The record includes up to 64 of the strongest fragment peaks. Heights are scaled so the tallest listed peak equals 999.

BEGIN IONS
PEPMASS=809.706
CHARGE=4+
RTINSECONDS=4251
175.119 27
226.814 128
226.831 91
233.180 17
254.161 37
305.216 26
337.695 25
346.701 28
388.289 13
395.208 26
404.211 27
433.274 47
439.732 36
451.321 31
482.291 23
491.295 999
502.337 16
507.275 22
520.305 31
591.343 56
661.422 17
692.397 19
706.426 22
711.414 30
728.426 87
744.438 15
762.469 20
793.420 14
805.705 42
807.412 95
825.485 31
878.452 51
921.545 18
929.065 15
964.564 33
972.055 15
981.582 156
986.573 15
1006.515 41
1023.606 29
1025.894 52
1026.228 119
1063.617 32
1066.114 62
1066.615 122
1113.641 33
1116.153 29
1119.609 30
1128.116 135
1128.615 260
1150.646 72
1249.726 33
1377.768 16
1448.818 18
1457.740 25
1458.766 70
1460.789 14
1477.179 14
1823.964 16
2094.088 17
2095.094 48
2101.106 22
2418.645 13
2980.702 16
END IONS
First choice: [+304.2071]-QSATDAQVSGMLTLK[+304.2071]DPRPEIITR (0.99)
Molecular formula: C127[13C]14H241N35[15N]4O44S
Share of listed intensity explained: 65%
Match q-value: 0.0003
Organism: Bdellovibrio bacteriovorus
Neutral mass: 3234.795 Da
Marked peaks:
y1: 175.119
int. PR: 254.161
cleaved tag: 305.216
b1: 433.274
y8-H2O^2: 482.291
y8^2: 491.295
y4: 502.337
b2: 520.305
b3: 591.343
int. LK[+304.2071]D: 661.422
b4: 692.397
int. PRPEII: 706.426
y6-NH3: 711.414
y6: 728.426
int. TLK[+304.2071]D: 762.469
b5: 807.412
b6: 878.452
y8-NH3: 964.564
y8: 981.582
b7: 1006.515
y16^2: 1066.114
y16^2 isotope: 1066.615
b16-NH3^2: 1119.609
b16^2: 1128.116
b16^2 isotope: 1128.615

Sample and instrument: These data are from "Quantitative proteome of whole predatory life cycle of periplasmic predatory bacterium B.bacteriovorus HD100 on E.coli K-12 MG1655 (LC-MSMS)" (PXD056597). Biological source: Bdellovibrio bacteriovorus HD100. The sample: strain: HD100 and K-12 MG1655; material: cell pellet; genotype: wild type; medium: Ca/HEPES buffer. Peptides were produced with trypsin as the protease. Acquisition instrument: Orbitrap Fusion Lumos.